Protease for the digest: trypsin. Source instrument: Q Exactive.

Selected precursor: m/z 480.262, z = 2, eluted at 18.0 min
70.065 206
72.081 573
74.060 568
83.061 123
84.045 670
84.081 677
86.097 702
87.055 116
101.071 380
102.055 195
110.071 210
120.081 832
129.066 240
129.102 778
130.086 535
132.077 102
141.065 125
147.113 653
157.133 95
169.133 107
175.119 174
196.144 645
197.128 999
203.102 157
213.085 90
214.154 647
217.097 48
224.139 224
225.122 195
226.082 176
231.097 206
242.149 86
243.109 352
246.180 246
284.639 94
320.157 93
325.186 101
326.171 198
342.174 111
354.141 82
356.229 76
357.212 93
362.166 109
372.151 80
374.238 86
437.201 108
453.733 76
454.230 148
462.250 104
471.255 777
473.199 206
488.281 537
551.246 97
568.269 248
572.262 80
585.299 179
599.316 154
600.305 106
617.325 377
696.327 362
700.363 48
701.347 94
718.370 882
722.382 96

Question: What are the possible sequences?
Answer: QLTENQVK (99%)

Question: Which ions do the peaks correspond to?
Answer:
m/z 147.113: y1 +K
m/z 246.180: y2 +V
m/z 374.238: y3 +Q
m/z 488.281: y4 +N
m/z 617.325: y5 +E
m/z 718.370: y6 +T
m/z 242.149: b2 +QL
m/z 129.102: y1-H2O
m/z 130.086: y1-NH3
m/z 356.229: y3-H2O
m/z 357.212: y3-NH3
m/z 599.316: y5-H2O
m/z 700.363: y6-H2O
m/z 701.347: y6-NH3
m/z 224.139: b2-H2O
m/z 225.122: b2-NH3
m/z 325.186: b3-H2O
m/z 326.171: b3-NH3
m/z 454.230: b4-H2O
m/z 568.269: b5-H2O
m/z 696.327: b6-H2O
m/z 101.071: a1
m/z 214.154: a2
m/z 471.255: precursor-H2O 2+
m/z 203.102: internal TE-CO
m/z 213.085: internal TE-H2O
m/z 231.097: internal TE
m/z 243.109: internal NQ
m/z 342.174: internal NQV
m/z 354.141: internal ENQ-H2O
m/z 372.151: internal ENQ
m/z 473.199: internal TENQ
m/z 72.081: Imm-V
m/z 74.060: Imm-T
m/z 84.045: Imm-E-H2O
m/z 84.081: Imm-K-NH3
m/z 86.097: Imm-L/I
m/z 87.055: Imm-N
m/z 102.055: Imm-E

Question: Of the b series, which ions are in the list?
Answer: b2.

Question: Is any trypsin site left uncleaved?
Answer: None.